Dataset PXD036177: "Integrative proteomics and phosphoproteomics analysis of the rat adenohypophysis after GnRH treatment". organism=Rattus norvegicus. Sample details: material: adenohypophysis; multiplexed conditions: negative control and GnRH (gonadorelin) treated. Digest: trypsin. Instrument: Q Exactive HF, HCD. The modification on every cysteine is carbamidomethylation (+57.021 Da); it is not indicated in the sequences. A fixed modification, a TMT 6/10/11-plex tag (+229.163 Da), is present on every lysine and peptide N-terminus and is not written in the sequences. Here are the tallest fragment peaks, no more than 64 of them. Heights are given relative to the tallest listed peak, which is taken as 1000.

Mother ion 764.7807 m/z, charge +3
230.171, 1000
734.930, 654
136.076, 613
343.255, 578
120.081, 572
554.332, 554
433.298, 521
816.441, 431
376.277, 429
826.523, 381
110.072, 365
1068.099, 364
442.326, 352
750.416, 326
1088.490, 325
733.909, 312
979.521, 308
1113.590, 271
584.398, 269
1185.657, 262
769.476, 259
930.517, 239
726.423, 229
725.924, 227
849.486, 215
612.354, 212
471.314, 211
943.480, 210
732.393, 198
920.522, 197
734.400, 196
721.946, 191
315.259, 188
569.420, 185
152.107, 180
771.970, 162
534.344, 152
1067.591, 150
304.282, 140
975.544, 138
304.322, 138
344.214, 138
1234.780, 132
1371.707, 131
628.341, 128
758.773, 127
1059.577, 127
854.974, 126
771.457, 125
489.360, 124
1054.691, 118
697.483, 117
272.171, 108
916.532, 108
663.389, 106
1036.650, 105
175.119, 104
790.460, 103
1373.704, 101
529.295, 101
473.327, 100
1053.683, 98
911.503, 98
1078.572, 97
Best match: LQLLEPFDKW[Oxidation]DGK [moderate, 70%]
Ion assignments: 120.08 -> immonium F, 230.17 -> intact tag, 315.26 -> a1, 343.26 -> b1, 376.28 -> y1, 433.30 -> y2, 471.31 -> b2, 554.33 -> y5^2, 584.40 -> b3, 697.48 -> b4, 732.39 -> y4-H2O, 733.91 -> y8^2, 758.77 -> p-H2O^3, 771.97 -> b9^2, 826.52 -> b5, 854.97 -> y10^2, 911.50 -> y11^2, 930.52 -> b11^2, 975.54 -> y12^2, 1185.66 -> b8